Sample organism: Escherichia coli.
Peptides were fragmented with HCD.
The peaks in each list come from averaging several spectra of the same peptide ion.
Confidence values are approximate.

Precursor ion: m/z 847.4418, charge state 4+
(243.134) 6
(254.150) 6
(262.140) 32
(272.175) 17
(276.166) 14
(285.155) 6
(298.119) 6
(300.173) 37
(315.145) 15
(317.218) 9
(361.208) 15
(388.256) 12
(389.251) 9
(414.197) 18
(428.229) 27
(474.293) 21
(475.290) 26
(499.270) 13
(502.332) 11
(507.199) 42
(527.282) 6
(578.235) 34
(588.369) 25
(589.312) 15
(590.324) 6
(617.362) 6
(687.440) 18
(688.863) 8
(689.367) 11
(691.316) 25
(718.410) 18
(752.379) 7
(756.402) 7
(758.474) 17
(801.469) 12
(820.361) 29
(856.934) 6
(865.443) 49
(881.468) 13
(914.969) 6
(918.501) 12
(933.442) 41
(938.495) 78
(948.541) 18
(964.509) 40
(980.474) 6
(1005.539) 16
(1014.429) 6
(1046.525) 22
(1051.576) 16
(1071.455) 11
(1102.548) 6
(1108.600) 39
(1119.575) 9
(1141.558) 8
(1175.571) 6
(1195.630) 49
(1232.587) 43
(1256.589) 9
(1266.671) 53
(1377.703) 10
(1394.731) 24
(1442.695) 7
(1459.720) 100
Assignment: INTLPGFTNISM[Oxidation]YPKLWQASGLGYTDLITR
How sure: 90%
Theoretical neutral mass: 3385.7380 Da | Bonds covered: 12 of 29 | Species: Escherichia coli | Stretches of unproven order: I1-W17, T29-R30
Labelled peaks:
y2	276.166
y3	389.251
y4	502.332
y5	617.362
y6	718.410
y7	881.468
y8	938.495
y9	1051.576
y10	1108.600
y11	1195.630
y12	1266.671
y13	1394.731
y11-H2O++	589.312
y13-NH3	1377.703
y13-H2O++	688.863
int. LWQ	428.229
int. LWQA	499.270
y13-H2O++ isotope	689.367